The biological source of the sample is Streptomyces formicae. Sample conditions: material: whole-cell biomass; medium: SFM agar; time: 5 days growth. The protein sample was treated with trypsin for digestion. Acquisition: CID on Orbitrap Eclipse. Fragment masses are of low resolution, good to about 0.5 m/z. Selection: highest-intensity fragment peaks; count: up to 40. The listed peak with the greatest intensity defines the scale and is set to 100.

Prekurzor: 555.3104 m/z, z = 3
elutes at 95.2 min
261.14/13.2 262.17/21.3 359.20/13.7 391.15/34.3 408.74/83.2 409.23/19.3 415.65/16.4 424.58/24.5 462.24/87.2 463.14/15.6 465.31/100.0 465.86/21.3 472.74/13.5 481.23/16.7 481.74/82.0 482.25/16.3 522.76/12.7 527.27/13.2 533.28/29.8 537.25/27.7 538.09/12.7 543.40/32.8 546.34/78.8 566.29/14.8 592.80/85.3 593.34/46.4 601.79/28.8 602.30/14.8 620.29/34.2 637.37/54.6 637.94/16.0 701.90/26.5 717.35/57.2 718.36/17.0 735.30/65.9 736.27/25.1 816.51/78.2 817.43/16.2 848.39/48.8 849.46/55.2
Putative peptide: [TMTpro]-LLDAVIDSAAESR (prob. 99%)
Modified residues: a TMTpro tag on the N-terminus | Error: -1.2 ppm | Explained intensity: 62% | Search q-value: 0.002 | Cleavage: one end was not made by the enzyme
Fragment annotation: 262.17: y2+; 359.20: y7-H2O++ or b4++; 391.15: y3+; 415.65: y8-H2O++; 424.58: y8++; 462.24: y4+; 463.14: y4+ iso1; 465.31: b6++; 522.76: b7++; 533.28: y5+; 566.29: b8++; 592.80: b9-H2O++; 601.79: b9++; 620.29: y6+; 637.37: b10++; 701.90: b11++; 717.35: b4+; 718.36: b4+ iso1; 735.30: y7+; 736.27: y7+ iso1; 816.51: b5+; 817.43: b5+ iso1; 848.39: y8+